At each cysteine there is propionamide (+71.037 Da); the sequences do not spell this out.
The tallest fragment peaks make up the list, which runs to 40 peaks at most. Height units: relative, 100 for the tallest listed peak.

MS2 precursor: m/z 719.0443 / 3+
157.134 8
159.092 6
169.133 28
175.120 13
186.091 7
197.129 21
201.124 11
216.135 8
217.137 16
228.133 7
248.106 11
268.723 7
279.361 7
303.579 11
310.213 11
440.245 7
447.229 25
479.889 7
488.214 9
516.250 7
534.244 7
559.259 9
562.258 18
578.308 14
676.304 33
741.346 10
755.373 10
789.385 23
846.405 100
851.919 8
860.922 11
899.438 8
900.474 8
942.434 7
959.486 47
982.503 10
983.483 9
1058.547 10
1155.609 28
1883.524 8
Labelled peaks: 175.120 is y1 +R | 447.229 is y5 | 562.258 is y6 +D | 676.304 is y7 +N | 789.385 is y8 +L | 846.405 is y9 +G | 959.486 is y10 +I | 1058.547 is y11 +V | 1155.609 is y12 +P | 578.308 is y12(2+) | 488.214 is b4 | 559.259 is b5 +A | 755.373 is b7-H2O | 982.503 is b10-H2O | 983.483 is b10-NH3 | 217.137 is a2 | 169.133 is int PV-CO | 197.129 is int PV | 201.124 is int TV | 228.133 is int LN | 310.213 is int PVI
Peptide: IMDQALTVGAPVIGLNDSGGAR
Confidence: very high
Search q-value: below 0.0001 | Source protein: Propionyl-CoA carboxylase beta chain, mitochondrial (PCCB, Q2TBR0) | Position in protein: 144-165 | Protein's organism: Bos taurus

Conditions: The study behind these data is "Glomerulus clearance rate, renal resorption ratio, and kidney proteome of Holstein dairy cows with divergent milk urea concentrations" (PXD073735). This one is from Bos taurus. Sample conditions: strain: German Holstein; material: kidney cortex and medulla; medium: total mixed ration, 15% crude protein. The peptides result from digestion with trypsin. Measured on Q Exactive HF.